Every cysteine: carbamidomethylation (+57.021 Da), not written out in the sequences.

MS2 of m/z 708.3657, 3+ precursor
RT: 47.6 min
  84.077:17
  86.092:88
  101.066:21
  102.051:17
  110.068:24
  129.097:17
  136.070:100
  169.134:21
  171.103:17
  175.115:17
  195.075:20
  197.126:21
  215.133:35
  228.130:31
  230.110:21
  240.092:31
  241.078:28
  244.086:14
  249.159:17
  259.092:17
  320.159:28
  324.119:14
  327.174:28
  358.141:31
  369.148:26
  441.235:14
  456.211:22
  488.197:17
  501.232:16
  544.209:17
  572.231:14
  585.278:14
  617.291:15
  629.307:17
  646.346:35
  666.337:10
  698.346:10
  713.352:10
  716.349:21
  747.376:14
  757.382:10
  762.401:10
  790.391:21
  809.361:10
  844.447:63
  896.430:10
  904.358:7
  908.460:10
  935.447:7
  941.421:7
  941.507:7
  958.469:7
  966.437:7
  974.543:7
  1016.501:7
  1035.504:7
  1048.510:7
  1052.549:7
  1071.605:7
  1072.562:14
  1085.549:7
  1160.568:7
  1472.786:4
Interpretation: VGYINDQYVLNPTQEELK
Confidence: 90%
Other candidates: -
Mods: none
Bond coverage: 7 of 17
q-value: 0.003
Observed mass: 2122.075 Da
Order taken from the database: V1-Y3, I4-Q7, Y8-V9, Q14-K18
Labelled peaks:
m/z 646.346: y5
m/z 747.376: y6 +T
m/z 844.447: y7 +P
m/z 958.469: y8 +N
m/z 1071.605: y9 +L
m/z 320.159: b3 +VGY
m/z 790.391: b7
m/z 1052.549: b9 +YV
m/z 629.307: y5-NH3
m/z 941.421: y8-NH3
m/z 935.447: b8-H2O
m/z 1035.504: b9-NH3

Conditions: Digestion: trypsin.